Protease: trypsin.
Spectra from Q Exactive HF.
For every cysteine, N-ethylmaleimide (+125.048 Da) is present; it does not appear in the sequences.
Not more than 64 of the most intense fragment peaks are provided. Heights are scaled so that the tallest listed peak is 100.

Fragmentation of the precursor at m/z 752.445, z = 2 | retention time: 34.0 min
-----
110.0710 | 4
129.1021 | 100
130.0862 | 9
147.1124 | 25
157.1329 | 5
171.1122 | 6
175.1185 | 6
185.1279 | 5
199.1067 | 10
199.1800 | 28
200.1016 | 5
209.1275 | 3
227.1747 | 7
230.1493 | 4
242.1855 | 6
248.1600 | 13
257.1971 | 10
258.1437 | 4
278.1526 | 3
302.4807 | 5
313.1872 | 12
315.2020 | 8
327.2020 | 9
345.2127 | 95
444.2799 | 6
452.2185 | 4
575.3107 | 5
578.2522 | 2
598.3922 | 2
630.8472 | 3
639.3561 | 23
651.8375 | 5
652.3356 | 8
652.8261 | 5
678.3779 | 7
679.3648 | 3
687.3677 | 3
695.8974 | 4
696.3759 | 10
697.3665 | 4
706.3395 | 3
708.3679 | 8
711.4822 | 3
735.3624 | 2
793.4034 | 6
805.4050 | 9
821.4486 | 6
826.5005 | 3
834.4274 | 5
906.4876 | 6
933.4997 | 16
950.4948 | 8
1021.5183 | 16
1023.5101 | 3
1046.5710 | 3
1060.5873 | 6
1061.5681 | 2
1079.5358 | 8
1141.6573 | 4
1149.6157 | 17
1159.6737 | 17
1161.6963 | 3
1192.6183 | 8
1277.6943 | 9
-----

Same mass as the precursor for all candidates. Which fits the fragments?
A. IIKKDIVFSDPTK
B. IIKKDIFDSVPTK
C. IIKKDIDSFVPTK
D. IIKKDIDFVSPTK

Candidate C.

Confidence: 99%
Fragment assignments: y1-H2O at 129.1021, y1-NH3 at 130.0862, y1 at 147.1124, internal PT-CO at 171.1122, internal PT at 199.1067, a2 at 199.1800, b2 at 227.1747, y2-H2O at 230.1493, internal IK at 242.1855, y2 at 248.1600, internal KK at 257.1971, y3-H2O at 327.2020, y3 at 345.2127, y4 at 444.2799, y10++ at 575.3107, b5 at 598.3922, y11-NH3++ at 630.8472, y11++ at 639.3561, y6 at 678.3779, y12++ at 695.8974, b6 at 711.4822, y7 at 793.4034, b7 at 826.5005, y8 at 906.4876, y9 at 1021.5183, b9 at 1060.5873, b10-H2O at 1141.6573, y10 at 1149.6157, b10 at 1159.6737, y11 at 1277.6943
Probable co-eluting peptide: IAQLEEIKQSSMK, 2+, precursor 752.91. Ions: b2 at 185.1279, y2 at 278.1526, b3 at 313.1872, y4 at 452.2185, y6 at 708.3679, y7 at 821.4486, y8 at 950.4948, y9 at 1079.5358, y10 at 1192.6183